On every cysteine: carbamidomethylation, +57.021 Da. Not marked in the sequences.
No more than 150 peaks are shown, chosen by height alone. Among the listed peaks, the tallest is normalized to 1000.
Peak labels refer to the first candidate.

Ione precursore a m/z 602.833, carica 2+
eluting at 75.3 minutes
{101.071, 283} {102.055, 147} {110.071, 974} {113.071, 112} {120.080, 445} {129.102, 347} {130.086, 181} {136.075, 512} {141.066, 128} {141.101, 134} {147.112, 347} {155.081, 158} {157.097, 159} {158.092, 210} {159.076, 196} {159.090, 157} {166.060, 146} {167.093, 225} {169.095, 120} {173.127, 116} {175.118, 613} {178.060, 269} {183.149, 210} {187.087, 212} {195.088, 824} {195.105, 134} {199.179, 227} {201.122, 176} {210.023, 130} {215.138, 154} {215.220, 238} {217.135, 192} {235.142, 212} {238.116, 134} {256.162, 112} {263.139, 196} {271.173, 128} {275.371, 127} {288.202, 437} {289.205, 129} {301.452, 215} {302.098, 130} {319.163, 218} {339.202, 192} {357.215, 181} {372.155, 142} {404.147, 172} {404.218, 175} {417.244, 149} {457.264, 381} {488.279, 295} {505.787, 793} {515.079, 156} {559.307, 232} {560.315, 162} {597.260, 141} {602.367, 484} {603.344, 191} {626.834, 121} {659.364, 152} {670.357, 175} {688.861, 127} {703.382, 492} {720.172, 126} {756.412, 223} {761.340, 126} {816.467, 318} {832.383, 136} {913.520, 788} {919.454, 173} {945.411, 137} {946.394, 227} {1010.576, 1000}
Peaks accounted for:
y1 175.12
y6 703.38
y7 816.47
y8 913.52
y8^2 457.26
y9 1010.58
y9^2 505.79
b2 195.09
b6 559.31
y1-NH3 158.09
a2 167.09
imm H 110.07
imm F 120.08
b6 M+1 560.32
Leading candidate: GHPPLGFLNPR 99%
Molecular formula: C56H85N17O13 | Monoisotopic mass: 1203.6513 Da | Backbone bonds with an ion: 6 of 10 | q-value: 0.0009 | Precursor neutral mass: 1203.651 Da | Stretches of unproven order: G1-H2, F7-P10

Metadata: Sampled organism(s): Sus scrofa domesticus. Protease: trypsin. Instrument used: Q Exactive HF. Fragmentation used: HCD.